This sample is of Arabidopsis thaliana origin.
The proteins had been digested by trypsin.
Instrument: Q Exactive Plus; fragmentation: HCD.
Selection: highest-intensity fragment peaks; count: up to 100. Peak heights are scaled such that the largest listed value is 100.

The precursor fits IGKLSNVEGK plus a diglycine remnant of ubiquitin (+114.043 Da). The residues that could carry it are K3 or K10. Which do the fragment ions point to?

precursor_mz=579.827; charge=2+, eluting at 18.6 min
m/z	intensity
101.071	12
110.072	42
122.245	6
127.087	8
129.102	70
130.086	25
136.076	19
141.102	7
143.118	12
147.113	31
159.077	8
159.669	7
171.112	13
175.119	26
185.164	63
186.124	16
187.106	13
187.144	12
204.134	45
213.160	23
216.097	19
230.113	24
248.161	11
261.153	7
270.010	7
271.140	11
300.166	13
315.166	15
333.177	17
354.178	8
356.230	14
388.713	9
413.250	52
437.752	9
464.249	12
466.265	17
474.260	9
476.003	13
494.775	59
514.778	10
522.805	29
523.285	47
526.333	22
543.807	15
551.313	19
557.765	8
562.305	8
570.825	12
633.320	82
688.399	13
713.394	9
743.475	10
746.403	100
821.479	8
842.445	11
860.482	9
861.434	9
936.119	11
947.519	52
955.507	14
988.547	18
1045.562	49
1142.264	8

IGK(+114.04)LSNVEGK, with K3 as the site. What is seen for b3 at 413.250, y6 at 633.320 and y7 at 746.403 fits K3 and does not fit K10.

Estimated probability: 0.99
Interpreted peaks: y1-H2O at 129.102; y1-NH3 at 130.086; a2 at 143.118; y1 at 147.113; b2 at 171.112; y2-H2O at 186.124; y2-NH3 at 187.106; y2 at 204.134; internal GK(+114.04) at 300.166; y3-H2O at 315.166; y3 at 333.177; internal K(+114.04)L at 356.230; b3 at 413.250; y8^2+ at 494.775; y9^2+ at 523.285; b4 at 526.333; prec-H2O^2+ at 570.825; y6 at 633.320; y7 at 746.403; y8 at 988.547; y9 at 1045.562